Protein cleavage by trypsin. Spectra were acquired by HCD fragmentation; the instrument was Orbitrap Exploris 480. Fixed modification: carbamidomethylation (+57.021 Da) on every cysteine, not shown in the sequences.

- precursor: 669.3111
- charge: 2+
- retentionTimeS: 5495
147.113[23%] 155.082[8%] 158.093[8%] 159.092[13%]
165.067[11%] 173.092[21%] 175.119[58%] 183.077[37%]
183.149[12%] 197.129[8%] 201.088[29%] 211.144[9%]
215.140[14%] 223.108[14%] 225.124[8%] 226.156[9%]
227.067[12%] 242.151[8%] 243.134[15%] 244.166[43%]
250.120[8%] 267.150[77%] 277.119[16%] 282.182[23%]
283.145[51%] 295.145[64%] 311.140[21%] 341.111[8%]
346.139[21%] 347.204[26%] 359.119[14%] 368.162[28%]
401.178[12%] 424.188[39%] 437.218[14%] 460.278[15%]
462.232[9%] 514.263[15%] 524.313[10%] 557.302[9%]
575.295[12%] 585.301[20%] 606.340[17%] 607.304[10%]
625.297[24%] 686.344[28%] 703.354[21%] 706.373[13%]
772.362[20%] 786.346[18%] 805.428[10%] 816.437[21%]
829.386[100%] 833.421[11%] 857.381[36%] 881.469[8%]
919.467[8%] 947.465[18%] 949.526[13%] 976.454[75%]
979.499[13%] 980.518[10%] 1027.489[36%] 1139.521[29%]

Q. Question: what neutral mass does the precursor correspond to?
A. 1336.608 Da, found by subtracting 1.00728 from the m/z and multiplying the difference by 2.

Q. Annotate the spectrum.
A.
  175.119 y1
  437.218 y3
  786.346 y6
  857.381 y7
  1027.489 y9
  311.140 b2
  368.162 b3
  158.093 y1-NH3
  283.145 a2

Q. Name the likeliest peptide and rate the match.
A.
1) FYGIAYADFDR, 0.99

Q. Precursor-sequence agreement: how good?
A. Against the calculated m/z of 669.3117, the error is -0.9 ppm.

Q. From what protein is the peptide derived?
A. ZP domain-containing protein (A0A8R2M1X6), residues 81 to 91; it is shared, with other genes numbering 1.